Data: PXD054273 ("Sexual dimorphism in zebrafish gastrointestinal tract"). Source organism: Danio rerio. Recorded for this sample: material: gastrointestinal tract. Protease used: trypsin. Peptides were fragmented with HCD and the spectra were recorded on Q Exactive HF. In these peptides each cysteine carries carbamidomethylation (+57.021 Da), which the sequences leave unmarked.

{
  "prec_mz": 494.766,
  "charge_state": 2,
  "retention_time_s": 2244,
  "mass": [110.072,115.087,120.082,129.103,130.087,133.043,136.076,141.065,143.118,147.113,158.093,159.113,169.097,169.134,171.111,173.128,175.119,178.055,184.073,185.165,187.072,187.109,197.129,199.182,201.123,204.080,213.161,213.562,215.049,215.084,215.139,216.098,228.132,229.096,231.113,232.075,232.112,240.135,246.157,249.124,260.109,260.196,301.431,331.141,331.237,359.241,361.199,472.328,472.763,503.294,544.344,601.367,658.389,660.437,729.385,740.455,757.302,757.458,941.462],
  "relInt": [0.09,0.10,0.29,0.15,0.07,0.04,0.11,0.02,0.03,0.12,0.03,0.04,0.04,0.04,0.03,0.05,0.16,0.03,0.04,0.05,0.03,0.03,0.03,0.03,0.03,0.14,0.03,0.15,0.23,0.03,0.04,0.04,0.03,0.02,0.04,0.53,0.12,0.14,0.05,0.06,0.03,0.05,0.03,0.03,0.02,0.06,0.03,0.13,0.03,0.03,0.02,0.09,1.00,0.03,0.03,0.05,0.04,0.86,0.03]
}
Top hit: ACVGELLAR
Posterior probability: 0.99
Chemical formula: C41H73N13O13S
Monoisotopic mass: 987.5172 Da
Matched intensity: 56%
Bond coverage: 7 of 8
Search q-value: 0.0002
Taxon: Danio rerio
Precursor neutral mass: 987.517 Da
Labelled peaks:
133.043,imm. C(cam)
158.093,y1-NH3
175.119,y1
187.072,int. GE
204.080,a2
232.075,b2
232.112,int. CV-CO
246.157,y2
260.109,int. CV
331.141,b3
359.241,y3
472.328,y4
601.367,y5
658.389,y6
757.458,y7